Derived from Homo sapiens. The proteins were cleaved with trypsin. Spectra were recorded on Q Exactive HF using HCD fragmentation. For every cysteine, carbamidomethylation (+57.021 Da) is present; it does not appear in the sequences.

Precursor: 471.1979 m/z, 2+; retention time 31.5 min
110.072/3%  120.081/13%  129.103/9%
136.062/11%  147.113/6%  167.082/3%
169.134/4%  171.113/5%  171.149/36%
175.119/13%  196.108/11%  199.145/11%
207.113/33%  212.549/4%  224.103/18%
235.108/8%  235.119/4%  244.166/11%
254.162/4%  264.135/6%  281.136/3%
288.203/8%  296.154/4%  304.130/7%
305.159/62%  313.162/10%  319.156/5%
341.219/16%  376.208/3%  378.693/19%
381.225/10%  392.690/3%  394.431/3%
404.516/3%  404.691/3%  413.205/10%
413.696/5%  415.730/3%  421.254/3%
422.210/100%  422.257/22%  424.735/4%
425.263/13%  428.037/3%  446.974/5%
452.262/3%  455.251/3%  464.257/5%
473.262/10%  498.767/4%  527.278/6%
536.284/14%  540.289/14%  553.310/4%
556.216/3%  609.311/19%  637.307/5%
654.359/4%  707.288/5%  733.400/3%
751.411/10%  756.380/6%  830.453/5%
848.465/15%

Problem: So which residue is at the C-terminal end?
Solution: Arginine (R).

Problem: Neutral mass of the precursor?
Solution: Using (m/z − 1.00728) × 2, the mass is 940.381 Da.

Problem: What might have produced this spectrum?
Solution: {"SFS[+79.9663]DHIR": "99%"}

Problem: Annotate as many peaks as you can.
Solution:
110.072 imm(H)
120.081 imm(F)
175.119 y_1
207.113 a_2
235.108 b_2
288.203 y_2
304.130 b_3-H3PO4
305.159 y_5-H3PO4++
378.693 y_6-H3PO4++
422.210 parent-H3PO4++
425.263 y_3
540.289 y_4
556.216 b_5-H3PO4
609.311 y_5-H3PO4
707.288 y_5
756.380 y_6-H3PO4

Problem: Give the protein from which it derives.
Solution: Isoform 6 of Rho GTPase-activating protein 7 (DLC1, Q96QB1-6), residues 20 to 26.